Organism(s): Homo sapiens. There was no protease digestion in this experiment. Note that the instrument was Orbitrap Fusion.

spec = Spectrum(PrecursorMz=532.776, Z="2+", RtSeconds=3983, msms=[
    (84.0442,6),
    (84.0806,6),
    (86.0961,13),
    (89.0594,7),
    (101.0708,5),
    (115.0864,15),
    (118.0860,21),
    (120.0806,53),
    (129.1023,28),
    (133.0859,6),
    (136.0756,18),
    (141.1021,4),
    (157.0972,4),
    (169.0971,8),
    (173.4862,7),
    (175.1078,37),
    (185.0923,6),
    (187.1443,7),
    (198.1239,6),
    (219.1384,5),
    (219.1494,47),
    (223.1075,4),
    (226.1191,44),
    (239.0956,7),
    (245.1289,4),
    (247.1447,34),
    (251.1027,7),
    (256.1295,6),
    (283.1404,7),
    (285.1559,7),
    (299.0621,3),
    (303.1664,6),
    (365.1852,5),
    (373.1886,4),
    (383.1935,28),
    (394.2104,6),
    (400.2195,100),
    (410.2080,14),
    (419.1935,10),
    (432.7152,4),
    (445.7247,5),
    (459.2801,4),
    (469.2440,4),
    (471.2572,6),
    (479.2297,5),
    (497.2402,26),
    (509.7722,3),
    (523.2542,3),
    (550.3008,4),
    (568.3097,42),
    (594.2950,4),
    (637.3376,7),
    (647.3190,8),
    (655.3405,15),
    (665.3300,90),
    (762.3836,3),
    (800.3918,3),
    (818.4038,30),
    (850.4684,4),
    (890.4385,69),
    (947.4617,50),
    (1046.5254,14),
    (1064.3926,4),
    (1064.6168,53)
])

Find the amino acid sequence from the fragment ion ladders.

Charge 2+ and m/z 532.776 put the neutral mass of the precursor at 1063.537 Da.

Here is the y series, read from the C-terminus and starting from water plus a proton (19.018):
y1 118.0860: +99.0682 = V
y2 175.1078: +57.0218 = G
y3 303.1664: +128.0586 = Q
y4 400.2195: +97.0531 = P
y5 471.2572: +71.0377 = A
y6 568.3097: +97.0525 = P
y7 655.3405: +87.0308 = S
y8 818.4038: +163.0633 = Y
The whole peptide (MH+) lies 246.14 above the last y ion, matching tentatively F + V, order unknown

We read the b series from the N-terminus, starting from a proton (1.007):
b2 247.1447: +246.1374 = tentatively F + V, order unknown
b3 410.2080: +163.0633 = Y
b4 497.2402: +87.0322 = S
b5 594.2950: +97.0548 = P
b6 665.3300: +71.0350 = A
b7 762.3836: +97.0536 = P
b8 890.4385: +128.0549 = Q
b9 947.4617: +57.0232 = G
Remaining mass between the last b ion and MH+ - H2O: 99.07 = V

Reading, N- to C-terminus: [246.1374 Da]YSPAPQGV (unresolved stretches are given as masses).

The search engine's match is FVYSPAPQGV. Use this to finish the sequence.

The gap of 246.1374 is FV, calculated 246.137.
Whole peptide: calculated 1063.534 Da, measured 1063.537.

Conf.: firm
Explained peaks:
* 84.0442 = immonium Q-NH3
* 101.0708 = immonium Q
* 118.0860 = y1
* 120.0806 = immonium F
* 136.0756 = immonium Y
* 141.1021 = int. PA-CO
* 157.0972 = y2-H2O
* 169.0971 = int. PA
* 175.1078 = y2
* 185.0923 = int. SP
* 198.1239 = int. PQ-CO
* 219.1494 = a2
* 223.1075 = int. YS-CO
* 226.1191 = int. PQ
* 247.1447 = b2
* 251.1027 = int. YS
* 256.1295 = int. SPA
* 283.1404 = int. PQG
* 285.1559 = y3-H2O
* 303.1664 = y3
* 383.1935 = y4-NH3
* 394.2104 = int. PAPQ
* 400.2195 = y4
* 410.2080 = b3
* 419.1935 = int. YSPA
* 469.2440 = a4
* 471.2572 = y5
* 479.2297 = b4-H2O
* 497.2402 = b4
* 568.3097 = y6
* 594.2950 = b5
* 637.3376 = y7-H2O
* 647.3190 = b6-H2O
* 655.3405 = y7
* 665.3300 = b6
* 762.3836 = b7
* 800.3918 = y8-H2O
* 818.4038 = y8
* 890.4385 = b8
* 947.4617 = b9